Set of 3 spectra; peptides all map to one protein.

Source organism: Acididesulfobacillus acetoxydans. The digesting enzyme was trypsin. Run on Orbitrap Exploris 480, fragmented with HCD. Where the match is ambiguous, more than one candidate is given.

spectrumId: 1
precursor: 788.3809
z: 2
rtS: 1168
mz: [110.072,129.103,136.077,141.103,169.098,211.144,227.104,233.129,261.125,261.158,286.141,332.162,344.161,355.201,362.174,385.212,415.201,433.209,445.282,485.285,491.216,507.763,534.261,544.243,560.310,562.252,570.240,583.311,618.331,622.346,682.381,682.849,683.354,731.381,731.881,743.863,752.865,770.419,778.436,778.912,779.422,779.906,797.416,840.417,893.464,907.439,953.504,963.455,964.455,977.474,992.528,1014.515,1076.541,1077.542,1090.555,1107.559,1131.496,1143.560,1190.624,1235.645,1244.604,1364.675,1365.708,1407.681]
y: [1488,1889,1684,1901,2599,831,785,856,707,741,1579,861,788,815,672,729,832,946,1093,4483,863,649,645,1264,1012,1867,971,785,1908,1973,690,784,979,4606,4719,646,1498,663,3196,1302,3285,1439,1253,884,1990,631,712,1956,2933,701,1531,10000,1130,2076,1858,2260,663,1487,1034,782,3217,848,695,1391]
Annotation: y9 at 1014.515, y11 at 1244.604, b2 at 169.098, a2 at 141.103, y1-18 at 129.103, b5 at 562.252, immonium Y at 136.077, y13^2 at 752.865, y10 at 1143.560, y12 at 1407.681, b5-18 at 544.243, y4 at 445.282, y5 at 560.310, int(PEEVD) at 570.240, b4 at 433.209, int(PYTE) at 491.216, b3 at 332.162, b4-18 at 415.201, int(PYT-18) at 344.161, y2 at 261.158, int(PYT) at 362.174, y7-18 at 770.419, b10 at 1131.496, y9^2 at 507.763, y13-18^2 at 743.863, a5 at 534.261
Proposed peptides:
  APYTEPEEVDIANK | 99%
Looks chimeric with: VGEVILGATSEQGGTR, charge 2, m/z 787.42; its peaks: b3 at 286.141, b4 at 385.212, y10 at 963.455, y11 at 1076.541

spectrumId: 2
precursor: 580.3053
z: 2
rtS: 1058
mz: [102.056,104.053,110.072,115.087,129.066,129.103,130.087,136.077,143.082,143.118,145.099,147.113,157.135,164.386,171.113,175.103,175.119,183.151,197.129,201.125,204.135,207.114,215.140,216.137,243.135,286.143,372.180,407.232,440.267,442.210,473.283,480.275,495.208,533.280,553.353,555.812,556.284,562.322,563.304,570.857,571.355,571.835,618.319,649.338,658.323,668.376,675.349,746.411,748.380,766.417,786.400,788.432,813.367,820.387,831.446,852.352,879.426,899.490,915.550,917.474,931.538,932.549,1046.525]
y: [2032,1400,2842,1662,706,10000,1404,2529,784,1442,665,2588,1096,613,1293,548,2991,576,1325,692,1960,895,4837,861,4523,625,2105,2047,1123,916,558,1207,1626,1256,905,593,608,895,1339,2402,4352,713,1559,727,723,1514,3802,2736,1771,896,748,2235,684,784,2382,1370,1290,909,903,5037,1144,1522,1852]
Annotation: y1-18 at 129.103, y8 at 917.474, a2 at 215.140, b2 at 243.135, y6 at 675.349, y1 at 147.113, immonium Y at 136.077, y7 at 788.432, b3 at 372.180, y3 at 407.232, immonium E at 102.056, y9 at 1046.525, y5 at 618.319, y1-17 at 130.087, y6-17 at 658.323
Proposed peptides:
  LEELGPNPYK | 99%

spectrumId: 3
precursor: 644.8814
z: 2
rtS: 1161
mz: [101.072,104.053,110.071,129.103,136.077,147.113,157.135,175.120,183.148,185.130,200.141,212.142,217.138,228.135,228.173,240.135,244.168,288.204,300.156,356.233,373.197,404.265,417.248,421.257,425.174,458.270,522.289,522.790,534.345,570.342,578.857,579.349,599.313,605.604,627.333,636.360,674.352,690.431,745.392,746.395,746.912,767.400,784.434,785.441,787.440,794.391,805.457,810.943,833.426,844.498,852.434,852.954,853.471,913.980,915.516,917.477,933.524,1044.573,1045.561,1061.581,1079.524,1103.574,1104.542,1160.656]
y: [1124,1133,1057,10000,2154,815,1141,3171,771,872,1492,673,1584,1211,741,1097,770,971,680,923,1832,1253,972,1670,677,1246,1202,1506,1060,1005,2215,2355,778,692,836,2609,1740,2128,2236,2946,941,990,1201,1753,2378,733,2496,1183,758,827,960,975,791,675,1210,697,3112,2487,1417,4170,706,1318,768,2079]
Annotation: y9 at 1061.581, y1 at 175.120, y8 at 933.524, parent-17^2 at 636.360, y7 at 805.457, y9-17 at 1044.573, y7-18 at 787.440, y6 at 690.431, y10 at 1160.656, y3 at 421.257, y9-17^2 at 522.790, y8-18 at 915.516, y9-18^2 at 522.289, immonium Q at 101.072, y4 at 534.345, b3 at 356.233, b5 at 599.313, b2 at 228.173, b5^2 at 300.156
Proposed peptides:
  KVQQDGVIFVR | 90%

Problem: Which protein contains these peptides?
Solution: CoB--CoM heterodisulfide reductase 1 iron-sulfur subunit A (DEACI_0457, A0A8S0W1S7).

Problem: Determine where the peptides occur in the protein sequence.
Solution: APYTEPEEVDIANK (186-199), KVQQDGVIFVR (357-367), LEELGPNPYK (727-736).

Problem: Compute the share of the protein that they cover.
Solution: 35 of 738 residues covered (5%).